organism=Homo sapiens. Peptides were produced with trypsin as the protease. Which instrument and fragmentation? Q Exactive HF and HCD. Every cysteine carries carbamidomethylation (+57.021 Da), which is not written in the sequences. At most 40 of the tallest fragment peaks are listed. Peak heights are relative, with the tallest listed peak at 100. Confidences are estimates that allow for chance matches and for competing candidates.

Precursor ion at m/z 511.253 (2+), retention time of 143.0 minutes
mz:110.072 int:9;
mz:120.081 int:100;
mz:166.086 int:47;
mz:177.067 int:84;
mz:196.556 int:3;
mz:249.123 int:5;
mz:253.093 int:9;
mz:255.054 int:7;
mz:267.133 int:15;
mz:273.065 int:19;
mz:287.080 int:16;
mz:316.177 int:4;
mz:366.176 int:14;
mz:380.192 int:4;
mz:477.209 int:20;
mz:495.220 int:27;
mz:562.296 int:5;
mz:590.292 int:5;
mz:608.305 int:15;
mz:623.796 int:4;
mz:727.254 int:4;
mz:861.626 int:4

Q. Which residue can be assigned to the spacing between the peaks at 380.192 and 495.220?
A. The gap amounts to 115.028; the matching residue is aspartate (D) at residue mass 115.027.

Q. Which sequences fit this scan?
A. ELHDIFTF (99%)

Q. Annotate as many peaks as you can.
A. 166.09 y1, 267.13 y2, 380.19 b3, 495.22 b4, 608.31 b5, 249.12 y2-H2O, 477.21 b4-H2O, 590.29 b5-H2O, 253.09 int. HD, 366.18 int. LHD, 110.07 H immonium, 120.08 F immonium

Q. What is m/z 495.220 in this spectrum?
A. m/z 495.220 is assigned as b4, that is, the first 4 residues (ELHD), charge 1+.

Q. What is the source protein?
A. Syntaxin-4 (STX4, Q12846), residues 219 to 226.